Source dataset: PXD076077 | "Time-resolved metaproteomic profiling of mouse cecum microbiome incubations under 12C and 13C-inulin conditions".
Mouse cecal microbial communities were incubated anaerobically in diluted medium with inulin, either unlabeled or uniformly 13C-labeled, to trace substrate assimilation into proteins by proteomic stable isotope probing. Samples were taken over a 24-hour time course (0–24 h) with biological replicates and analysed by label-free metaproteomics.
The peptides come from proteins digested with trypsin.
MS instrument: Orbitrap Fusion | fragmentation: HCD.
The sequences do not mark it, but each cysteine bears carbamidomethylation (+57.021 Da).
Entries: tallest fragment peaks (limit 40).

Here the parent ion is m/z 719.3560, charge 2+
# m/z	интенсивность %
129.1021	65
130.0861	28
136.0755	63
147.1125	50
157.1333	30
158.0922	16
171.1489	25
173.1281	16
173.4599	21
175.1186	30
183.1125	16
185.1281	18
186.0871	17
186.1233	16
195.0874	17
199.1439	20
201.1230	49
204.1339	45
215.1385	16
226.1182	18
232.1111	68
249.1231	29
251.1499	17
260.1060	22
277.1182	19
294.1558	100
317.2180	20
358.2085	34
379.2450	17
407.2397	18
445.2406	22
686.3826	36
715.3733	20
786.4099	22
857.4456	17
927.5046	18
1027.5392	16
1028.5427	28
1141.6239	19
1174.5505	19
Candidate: FESM[Oxidation]QIGLASPNK [probable, 90%]
Formula: C62H100N16O21S
Precursor mass error: +0.3 ppm
Bond coverage: 5 of 12
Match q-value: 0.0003
Assignments: 129.10 (y1-H2O); 147.11 (y1); 686.38 (y7); 358.21 (y3); 249.12 (a2); 130.09 (y1-NH3); 445.24 (y4); 277.12 (b2)